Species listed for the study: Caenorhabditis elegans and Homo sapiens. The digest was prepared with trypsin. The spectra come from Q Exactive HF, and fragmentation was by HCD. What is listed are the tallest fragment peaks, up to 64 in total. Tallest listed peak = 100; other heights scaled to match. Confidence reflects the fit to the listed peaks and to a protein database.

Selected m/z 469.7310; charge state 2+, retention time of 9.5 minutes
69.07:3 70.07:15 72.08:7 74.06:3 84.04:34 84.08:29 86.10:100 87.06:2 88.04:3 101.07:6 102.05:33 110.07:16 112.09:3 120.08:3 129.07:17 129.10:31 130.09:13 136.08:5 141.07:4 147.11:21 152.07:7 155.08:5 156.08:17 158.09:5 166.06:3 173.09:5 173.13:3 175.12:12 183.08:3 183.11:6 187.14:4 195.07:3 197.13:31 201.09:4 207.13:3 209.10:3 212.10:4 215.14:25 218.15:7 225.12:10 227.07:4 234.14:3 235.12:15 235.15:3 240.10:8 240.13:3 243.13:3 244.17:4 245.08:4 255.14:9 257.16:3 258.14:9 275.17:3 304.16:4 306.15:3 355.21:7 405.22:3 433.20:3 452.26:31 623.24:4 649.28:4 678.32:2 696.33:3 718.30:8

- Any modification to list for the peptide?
  No, none to report.

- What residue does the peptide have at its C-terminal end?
  K (lysine).

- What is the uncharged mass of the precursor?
  937.447 Da; that is (m/z − 1.00728) times 2.

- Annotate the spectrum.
  m/z 147.11: y1 +K
m/z 218.15: y2 +A
m/z 355.21: y3 +H
m/z 452.26: y4 +P
m/z 696.33: y6 +ED
m/z 243.13: b2 +EL
m/z 129.10: y1-H2O
m/z 130.09: y1-NH3
m/z 678.32: y6-H2O
m/z 225.12: b2-H2O
m/z 102.05: a1
m/z 215.14: a2
m/z 207.13: int(PH-CO)
m/z 209.10: int(HA)
m/z 227.07: int(ED-H2O)
m/z 235.12: int(PH)
m/z 245.08: int(ED)
m/z 306.15: int(PHA)
m/z 70.07: imm P
m/z 84.04: imm E-H2O
m/z 84.08: imm K-NH3
m/z 86.10: imm L/I
m/z 88.04: imm D
m/z 110.07: imm H

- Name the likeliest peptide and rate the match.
  ELEDPHAK
Match confidence: 0.99

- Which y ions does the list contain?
  y1, y2, y3, y4 and y6.

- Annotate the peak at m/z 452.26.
  The signal at m/z 452.26 is annotated y4: the last 4 residues (PHAK), charge 1+.

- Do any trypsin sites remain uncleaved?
  There are none.